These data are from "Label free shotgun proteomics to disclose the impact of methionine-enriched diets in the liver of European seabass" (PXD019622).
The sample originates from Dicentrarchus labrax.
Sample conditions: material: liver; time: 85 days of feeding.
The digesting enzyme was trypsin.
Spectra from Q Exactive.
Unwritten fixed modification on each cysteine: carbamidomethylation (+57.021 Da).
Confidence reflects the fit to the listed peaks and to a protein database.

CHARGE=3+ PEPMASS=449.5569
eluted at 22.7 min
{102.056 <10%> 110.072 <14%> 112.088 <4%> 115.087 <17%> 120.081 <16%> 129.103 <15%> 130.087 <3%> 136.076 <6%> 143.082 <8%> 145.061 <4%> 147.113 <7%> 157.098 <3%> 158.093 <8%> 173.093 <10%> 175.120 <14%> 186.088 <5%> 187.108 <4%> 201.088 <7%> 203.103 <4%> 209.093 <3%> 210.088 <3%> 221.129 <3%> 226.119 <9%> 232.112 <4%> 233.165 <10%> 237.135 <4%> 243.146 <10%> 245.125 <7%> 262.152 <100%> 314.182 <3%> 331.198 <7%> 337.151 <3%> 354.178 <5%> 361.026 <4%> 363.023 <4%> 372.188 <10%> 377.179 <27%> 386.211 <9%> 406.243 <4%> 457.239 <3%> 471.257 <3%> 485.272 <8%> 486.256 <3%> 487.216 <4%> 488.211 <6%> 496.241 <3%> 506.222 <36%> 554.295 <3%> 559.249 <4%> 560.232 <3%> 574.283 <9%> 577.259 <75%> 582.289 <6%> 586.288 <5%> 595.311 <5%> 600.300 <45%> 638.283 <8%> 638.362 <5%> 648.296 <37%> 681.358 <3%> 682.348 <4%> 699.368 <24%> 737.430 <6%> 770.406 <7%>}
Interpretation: NKEIDVAAEDSR [0.99]
Elemental formula: C54H91N17O23; Calculated monoisotopic mass: 1345.6474 Da; Bond coverage: 10 of 11; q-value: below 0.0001; Observed mass: 1345.649 Da; Order taken from the database: N1-K2
Assigned peaks:
* 102.056 = imm E
* 112.088 = imm R-NH3
* 115.087 = int AA-CO
* 143.082 = int AA
* 158.093 = y1-NH3+
* 173.093 = int AE-CO
* 175.120 = y1+
* 201.088 = int AE
* 226.119 = b2-NH3+
* 243.146 = b2+
* 245.125 = y2-NH3+
* 262.152 = y2+
* 354.178 = b3-H2O+
* 372.188 = b3+
* 377.179 = y3+
* 485.272 = b4+
* 486.256 = int KEID
* 488.211 = y4-H2O+
* 506.222 = y4+
* 559.249 = y5-H2O+
* 560.232 = y5-NH3+
* 577.259 = y5+
* 582.289 = b5-H2O+
* 600.300 = b5+
* 648.296 = y6+
* 681.358 = b6-H2O+
* 682.348 = b6-NH3+
* 699.368 = b6+
* 770.406 = b7+